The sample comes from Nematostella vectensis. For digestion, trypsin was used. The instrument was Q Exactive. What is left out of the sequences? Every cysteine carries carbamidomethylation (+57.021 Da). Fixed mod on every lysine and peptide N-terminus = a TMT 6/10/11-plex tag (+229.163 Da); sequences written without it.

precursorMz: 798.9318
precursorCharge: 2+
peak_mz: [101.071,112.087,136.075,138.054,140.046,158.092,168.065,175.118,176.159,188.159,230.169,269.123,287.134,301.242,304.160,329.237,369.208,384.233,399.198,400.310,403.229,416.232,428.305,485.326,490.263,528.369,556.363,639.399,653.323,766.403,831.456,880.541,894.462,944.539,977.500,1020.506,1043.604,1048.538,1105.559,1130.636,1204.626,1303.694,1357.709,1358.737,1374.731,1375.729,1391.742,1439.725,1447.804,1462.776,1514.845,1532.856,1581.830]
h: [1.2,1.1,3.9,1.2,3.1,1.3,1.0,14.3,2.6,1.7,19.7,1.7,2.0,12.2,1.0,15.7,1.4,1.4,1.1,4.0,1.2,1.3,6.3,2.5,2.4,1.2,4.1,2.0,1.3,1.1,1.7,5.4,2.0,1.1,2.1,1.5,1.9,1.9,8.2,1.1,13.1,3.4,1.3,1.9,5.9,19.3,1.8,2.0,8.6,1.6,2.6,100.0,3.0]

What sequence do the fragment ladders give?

The precursor, m/z 798.9318 with charge state 2+, has neutral mass 1595.849 Da.

y ladder from the C-terminus, baseline water + proton = 19.018:
y1 175.118: +156.100 = R
y2 304.160: +129.042 = E
y3 403.229: +99.069 = V
y4 490.263: +87.034 = S
y5 653.323: +163.060 = Y
y6 766.403: +113.080 = L/I
y7 894.462: +128.059 = Q
Subtract the last y ion from the whole peptide (MH+): 702.39 = a gap of unknown composition

Reading the b ions from the N-terminus, with a proton (1.007) as the start:
b1 329.237: +328.230 = V with the terminal +229.16
b2 428.305: +99.068 = V
b3 485.326: +57.021 = G
b4 556.363: +71.037 = A
b6 831.456: +275.093 = a gap, perhaps M(+15.99) + Q
b7 944.539: +113.083 = L/I

Between the cleavages of b 556.363 and y 894.462, by the precursor mass: 147.04 = M(+15.99)

It matches VVGAM(+15.99)QLYSVER, which is 1595.854 Da by calculation. Telling L from I takes more than these masses.

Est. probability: 99%
Labelled peaks: 101.071 (Q immonium), 112.087 (R-NH3 immonium), 136.075 (Y immonium), 158.092 (y1-NH3+), 175.118 (y1+), 230.169 (whole tag), 287.134 (y2-NH3+), 301.242 (a1+), 304.160 (y2+), 329.237 (b1+), 400.310 (a2+), 403.229 (y3+), 428.305 (b2+), 485.326 (b3+), 490.263 (y4+), 528.369 (a4+), 556.363 (b4+), 639.399 (b5-CH4SO+), 653.323 (y5+), 766.403 (y6+), 831.456 (b6+), 880.541 (b7-CH4SO+), 894.462 (y7+), 944.539 (b7+), 977.500 (y8-CH4SO+), 1043.604 (b8-CH4SO+), 1048.538 (y9-CH4SO+), 1105.559 (y10-CH4SO+), 1130.636 (b9-CH4SO+), 1204.626 (y11-CH4SO+), 1358.737 (b11-CH4SO+)